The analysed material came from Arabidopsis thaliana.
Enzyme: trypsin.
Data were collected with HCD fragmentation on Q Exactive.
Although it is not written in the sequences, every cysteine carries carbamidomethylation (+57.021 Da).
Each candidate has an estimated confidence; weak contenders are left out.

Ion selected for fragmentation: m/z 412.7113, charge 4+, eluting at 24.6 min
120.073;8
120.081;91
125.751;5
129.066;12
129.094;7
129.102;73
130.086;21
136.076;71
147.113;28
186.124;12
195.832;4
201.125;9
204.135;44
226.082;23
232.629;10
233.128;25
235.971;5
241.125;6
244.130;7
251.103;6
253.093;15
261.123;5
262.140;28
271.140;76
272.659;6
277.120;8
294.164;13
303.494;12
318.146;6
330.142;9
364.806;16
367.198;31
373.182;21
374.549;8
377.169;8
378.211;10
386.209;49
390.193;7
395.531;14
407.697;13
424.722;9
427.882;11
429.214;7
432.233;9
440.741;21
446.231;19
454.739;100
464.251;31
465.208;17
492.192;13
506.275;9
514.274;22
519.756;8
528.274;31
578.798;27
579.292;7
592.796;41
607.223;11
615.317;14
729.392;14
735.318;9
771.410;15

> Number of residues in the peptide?
13 amino acid residues.

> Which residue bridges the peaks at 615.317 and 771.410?
Gap: 156.093 | Match: arginine (R) | Residue mass: 156.101

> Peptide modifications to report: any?
None.

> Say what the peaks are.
{"147.11": "y1+ +K", "204.14": "y2+ +G", "367.20": "y3+ +Y", "464.25": "y4+ +P", "232.63": "y4++", "373.18": "b3+ +TRD", "615.32": "b5+ +LE", "771.41": "b6+ +R", "386.21": "b6++", "454.74": "b7++ +H", "303.49": "b7+++", "528.27": "b8++ +F", "592.80": "b9++ +E", "395.53": "b9+++", "427.88": "b10+++ +P", "129.10": "y1-H2O+", "130.09": "y1-NH3+", "186.12": "y2-H2O+", "241.13": "b2-NH3+", "446.23": "b7-NH3++", "519.76": "b8-NH3++", "233.13": "internal PY-CO", "261.12": "internal PY", "277.12": "internal FE", "318.15": "internal PYG", "120.08": "immonium F", "136.08": "immonium Y"}

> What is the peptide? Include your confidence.
TRDLERHFEPYGK - confident, 99%

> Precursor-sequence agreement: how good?
The calculated m/z equals 412.7114; accordingly, the error equals -0.2 ppm.

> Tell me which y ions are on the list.
y1, y2, y3 and y4.

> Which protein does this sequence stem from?
Serine/arginine-rich splicing factor RS41 (RS41, P92966), residues 110 to 122 (shared; other genes: 2).

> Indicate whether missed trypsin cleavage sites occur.
2 skipped, after R2 and R6.